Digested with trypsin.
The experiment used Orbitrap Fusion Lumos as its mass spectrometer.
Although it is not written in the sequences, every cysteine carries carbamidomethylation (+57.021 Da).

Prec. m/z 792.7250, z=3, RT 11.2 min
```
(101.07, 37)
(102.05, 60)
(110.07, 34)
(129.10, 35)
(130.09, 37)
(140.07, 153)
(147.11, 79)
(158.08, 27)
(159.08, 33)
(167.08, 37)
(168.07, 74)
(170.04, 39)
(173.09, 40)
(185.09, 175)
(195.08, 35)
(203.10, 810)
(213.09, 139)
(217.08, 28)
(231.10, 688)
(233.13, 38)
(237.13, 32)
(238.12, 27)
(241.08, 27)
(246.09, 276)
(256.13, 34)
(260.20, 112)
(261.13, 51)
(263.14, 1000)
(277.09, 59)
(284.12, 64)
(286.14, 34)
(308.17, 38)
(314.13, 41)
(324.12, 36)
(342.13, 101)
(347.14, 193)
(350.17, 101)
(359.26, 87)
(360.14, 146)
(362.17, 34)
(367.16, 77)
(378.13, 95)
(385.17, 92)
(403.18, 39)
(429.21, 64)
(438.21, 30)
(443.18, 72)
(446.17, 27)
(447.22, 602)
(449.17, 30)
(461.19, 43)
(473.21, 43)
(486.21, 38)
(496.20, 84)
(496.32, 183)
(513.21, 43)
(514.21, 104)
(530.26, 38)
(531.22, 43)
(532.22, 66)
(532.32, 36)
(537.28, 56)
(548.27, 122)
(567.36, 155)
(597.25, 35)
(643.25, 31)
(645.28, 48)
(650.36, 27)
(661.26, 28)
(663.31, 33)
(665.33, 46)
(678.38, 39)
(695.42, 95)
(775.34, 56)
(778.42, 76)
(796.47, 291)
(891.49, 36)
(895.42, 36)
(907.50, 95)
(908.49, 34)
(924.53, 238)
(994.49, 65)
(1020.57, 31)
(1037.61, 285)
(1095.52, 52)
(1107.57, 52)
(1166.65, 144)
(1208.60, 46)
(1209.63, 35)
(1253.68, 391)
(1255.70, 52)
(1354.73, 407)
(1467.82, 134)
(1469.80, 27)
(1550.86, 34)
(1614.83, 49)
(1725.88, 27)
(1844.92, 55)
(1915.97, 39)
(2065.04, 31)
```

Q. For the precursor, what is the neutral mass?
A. 2375.153 Da, i.e. (m/z − 1.00728) × 3.

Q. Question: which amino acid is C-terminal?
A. K, that is, lysine.

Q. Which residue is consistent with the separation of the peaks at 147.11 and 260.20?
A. Gap 113.09: leucine or isoleucine (L/I), residue mass 113.08.

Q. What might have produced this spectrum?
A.
- TEETATEM[Oxidation]LTSELQTQAHVIK (0.99)

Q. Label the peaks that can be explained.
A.
  101.07 imm(Q)
  102.05 imm(E)
  110.07 imm(H)
  129.10 y1-H2O
  130.09 y1-NH3
  147.11 y1
  173.09 int TA
  203.10 a2
  213.09 b2-H2O
  217.08 int SE
  231.10 b2
  233.13 int M[Oxidation]L-CO
  237.13 int HV
  260.20 y2
  261.13 int M[Oxidation]L
  277.09 int EM[Oxidation]
  308.17 int AHV
  342.13 b3-H2O
  359.26 y3
  360.14 b3
  362.17 int M[Oxidation]LT
  378.13 int TEM[Oxidation]
  403.18 int ETAT
  438.21 int TQAH
  443.18 b4-H2O
  449.17 int ATEM[Oxidation]
  461.19 b4
  496.32 y4
  514.21 b5-H2O
  532.22 b5
  567.36 y5
  678.38 y6-NH3
  695.42 y6
  796.47 y7
  907.50 y8-NH3
  924.53 y8
  1020.57 y9-NH3
  1037.61 y9
  1166.65 y10
  1253.68 y11
  1354.73 y12
  1467.82 y13
  1550.86 y14-CH4SO
  1614.83 y14
  1725.88 y15-H2O
  1844.92 y16
  1915.97 y17

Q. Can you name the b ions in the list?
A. b2, b3, b4 and b5.